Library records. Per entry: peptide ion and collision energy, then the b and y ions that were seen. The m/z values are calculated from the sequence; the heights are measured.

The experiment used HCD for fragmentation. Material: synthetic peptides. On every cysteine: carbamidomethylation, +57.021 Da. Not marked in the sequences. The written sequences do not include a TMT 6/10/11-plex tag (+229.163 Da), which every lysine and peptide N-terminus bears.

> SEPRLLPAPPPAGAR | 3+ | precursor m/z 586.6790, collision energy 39
```text
(175.119 : 43) [y1]
(236.137 : 5) [y5^2]
(246.156 : 2) [y2]
(284.664 : 25) [y6^2]
(303.178 : 3) [y3]
(317.202 : 17) [b1]
(333.190 : 36) [y7^2]
(350.203 : 47) [b4^2]
(374.215 : 3) [y4]
(406.745 : 12) [b5^2]
(446.245 : 85) [b2]
(463.287 : 27) [b6^2]
(471.267 : 23) [y5]
(511.813 : 13) [b7^2]
(543.298 : 2) [b3]
(547.332 : 94) [b8^2]
(568.320 : 35) [y6]
(595.858 : 21) [b9^2]
(608.370 : 1) [y12^2]
(644.385 : 10) [b10^2]
(656.896 : 100) [y13^2]
(665.373 : 48) [y7]
(692.911 : 3) [b11^2]
(699.399 : 1) [b4]
(721.417 : 2) [y14^2]
(728.430 : 7) [b12^2]
(736.410 : 11) [y8]
(756.940 : 12) [b13^2]
(792.459 : 7) [b14^2]
(833.463 : 54) [y9]
(925.567 : 2) [b6]
(946.547 : 7) [y10]
(1059.631 : 7) [y11]
(1093.657 : 5) [b8]
```

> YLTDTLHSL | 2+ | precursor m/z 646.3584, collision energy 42
```text
(110.071 : 100) [Imm-H]
(132.102 : 1) [y1]
(219.134 : 2) [y2]
(356.193 : 7) [y3]
(393.234 : 17) [b1]
(506.318 : 13) [b2]
(607.365 : 7) [b3]
(722.392 : 55) [b4]
(823.440 : 32) [b5]
(936.524 : 7) [b6]
```

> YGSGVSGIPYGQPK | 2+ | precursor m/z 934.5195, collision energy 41
```text
(376.276 : 20) [y1]
(393.234 : 20) [b1]
(450.255 : 11) [b2]
(473.328 : 100) [y2]
(537.287 : 14) [b3]
(594.308 : 31) [b4]
(601.387 : 2) [y3]
(658.409 : 10) [y4]
(666.380 : 4) [y11^2]
(693.377 : 22) [b5]
(780.409 : 27) [b6]
(821.472 : 4) [y5]
(837.430 : 63) [b7]
(918.525 : 19) [y6]
(950.514 : 21) [b8]
(1210.631 : 1) [b10]
```

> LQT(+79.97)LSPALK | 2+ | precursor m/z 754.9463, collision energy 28
```text
(343.254 : 27) [b1]
(376.276 : 42) [y1]
(471.313 : 35) [b2]
(489.360 : 11) [y2]
(560.397 : 3) [y3]
(652.327 : 5) [b3]
(657.450 : 100) [y4]
(744.482 : 66) [y5]
(765.411 : 8) [b4]
(852.443 : 19) [b5]
(857.566 : 62) [y6]
(1038.580 : 3) [y7]
(1133.617 : 7) [b8]
(1166.638 : 5) [y8]
```

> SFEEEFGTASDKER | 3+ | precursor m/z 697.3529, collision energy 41
```text
(175.119 : 84) [y1]
(304.162 : 9) [y2]
(317.202 : 51) [b1]
(331.213 : 62) [y3^2]
(388.727 : 6) [y4^2]
(432.243 : 7) [y5^2]
(464.271 : 42) [b2]
(467.761 : 7) [y6^2]
(518.285 : 3) [y7^2]
(546.796 : 9) [y8^2]
(593.313 : 90) [b3]
(620.330 : 22) [y9^2]
(661.419 : 38) [y3]
(684.852 : 7) [y10^2]
(722.356 : 95) [b4]
(749.373 : 8) [y11^2]
(776.446 : 5) [y4]
(813.894 : 6) [y12^2]
(851.398 : 100) [b5]
(863.478 : 15) [y5]
(887.428 : 7) [y13^2]
(893.949 : 1) [b12^2]
(934.516 : 17) [y6]
(958.470 : 13) [b13^2]
(998.467 : 15) [b6]
(1035.563 : 9) [y7]
(1055.488 : 17) [b7]
(1092.585 : 25) [y8]
(1156.536 : 5) [b8]
(1227.573 : 3) [b9]
(1239.653 : 16) [y9]
(1368.696 : 8) [y10]
(1429.632 : 6) [b11]
(1497.738 : 6) [y11]
```

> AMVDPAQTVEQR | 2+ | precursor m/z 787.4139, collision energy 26
```text
(175.119 : 7) [y1]
(301.207 : 13) [b1]
(303.178 : 18) [y2]
(432.248 : 10) [b2]
(531.316 : 9) [b3]
(646.343 : 100) [b4]
(760.395 : 1) [y6]
(814.433 : 3) [b6]
(928.485 : 99) [y8]
(942.492 : 4) [b7]
(1043.512 : 11) [y9]
(1142.608 : 8) [b9]
(1271.650 : 11) [b10]
(1273.620 : 9) [y11]
(1399.709 : 3) [b11]
```

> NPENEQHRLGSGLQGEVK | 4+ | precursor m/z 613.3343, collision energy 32
```text
(238.176 : 6) [y2^2]
(344.213 : 17) [b1]
(376.276 : 98) [y1]
(395.237 : 3) [y5^2]
(412.209 : 1) [b8^3]
(468.911 : 1) [b10^3]
(475.344 : 79) [y2]
(497.922 : 4) [b11^3]
(516.929 : 28) [b12^3]
(539.759 : 2) [b7^2]
(554.623 : 20) [b13^3]
(570.308 : 11) [b3]
(597.310 : 46) [b14^3]
(604.387 : 20) [y3]
(616.317 : 22) [b15^3]
(617.810 : 8) [b8^2]
(659.331 : 19) [b16^3]
(661.408 : 91) [y4]
(674.352 : 4) [b9^2]
(684.351 : 7) [b4]
(686.909 : 2) [y11^2]
(702.863 : 5) [b10^2]
(746.379 : 5) [b11^2]
(755.439 : 5) [y12^2]
(774.889 : 77) [b12^2]
(789.467 : 10) [y5]
(813.394 : 9) [b5]
(819.468 : 2) [y13^2]
(831.431 : 100) [b13^2]
(895.461 : 27) [b14^2]
(923.971 : 16) [b15^2]
(941.011 : 1) [y15^2]
(941.453 : 5) [b6]
(988.493 : 17) [b16^2]
```

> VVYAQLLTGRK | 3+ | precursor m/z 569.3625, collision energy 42
```text
(266.692 : 3) [y2^2]
(295.203 : 6) [y3^2]
(329.239 : 100) [b1]
(345.727 : 8) [y4^2]
(376.276 : 70) [y1]
(402.269 : 7) [y5^2]
(428.307 : 85) [b2]
(458.811 : 6) [y6^2]
(522.840 : 12) [y7^2]
(558.359 : 23) [y8^2]
(589.398 : 9) [y3]
(591.370 : 100) [b3]
(639.890 : 45) [y9^2]
(662.407 : 80) [b4]
(665.906 : 9) [b10^2]
(689.424 : 71) [y10^2]
(690.446 : 32) [y4]
(790.466 : 100) [b5]
(803.530 : 23) [y5]
(903.550 : 31) [b6]
(916.614 : 18) [y6]
(1016.634 : 4) [b7]
(1044.673 : 14) [y7]
(1115.710 : 23) [y8]
(1117.682 : 3) [b8]
(1278.773 : 14) [y9]
(1377.842 : 8) [y10]
```